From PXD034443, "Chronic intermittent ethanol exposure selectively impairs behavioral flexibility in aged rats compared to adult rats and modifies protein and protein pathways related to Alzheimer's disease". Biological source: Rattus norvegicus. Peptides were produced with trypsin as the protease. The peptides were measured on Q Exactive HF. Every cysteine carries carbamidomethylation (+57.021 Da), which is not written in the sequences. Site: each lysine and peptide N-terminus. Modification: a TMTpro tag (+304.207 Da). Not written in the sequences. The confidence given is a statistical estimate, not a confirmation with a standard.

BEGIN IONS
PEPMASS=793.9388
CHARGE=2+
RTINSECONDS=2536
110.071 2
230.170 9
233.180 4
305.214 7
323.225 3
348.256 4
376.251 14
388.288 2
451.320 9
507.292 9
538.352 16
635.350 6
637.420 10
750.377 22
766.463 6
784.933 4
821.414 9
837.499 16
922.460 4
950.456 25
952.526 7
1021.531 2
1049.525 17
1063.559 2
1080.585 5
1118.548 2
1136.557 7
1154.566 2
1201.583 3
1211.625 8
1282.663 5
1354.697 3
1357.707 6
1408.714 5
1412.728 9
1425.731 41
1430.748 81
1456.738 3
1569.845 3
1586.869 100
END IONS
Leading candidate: AMQDAEVSK
P(correct): 99%
Mods: only the fixed ones
Calculated mass: 1585.8631 Da
Share of listed intensity explained: 63%
Bond coverage: 8 of 8
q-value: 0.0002
Neutral mass: 1585.863 Da
Residues whose order the peaks leave open: none
Matched peaks: 451.320 -> y1, 538.352 -> y2, 637.420 -> y3, 766.463 -> y4, 837.499 -> y5, 952.526 -> y6, 1080.585 -> y7, 1211.625 -> y8, 376.251 -> b1, 507.292 -> b2, 635.350 -> b3, 750.377 -> b4, 821.414 -> b5, 950.456 -> b6, 1049.525 -> b7, 1136.557 -> b8, 1063.559 -> y7-NH3, 1118.548 -> b8-H2O, 348.256 -> a1, 922.460 -> a6, 1021.531 -> a7, 784.933 -> prec-H2O²⁺, 1586.869 -> prec, 305.214 -> whole tag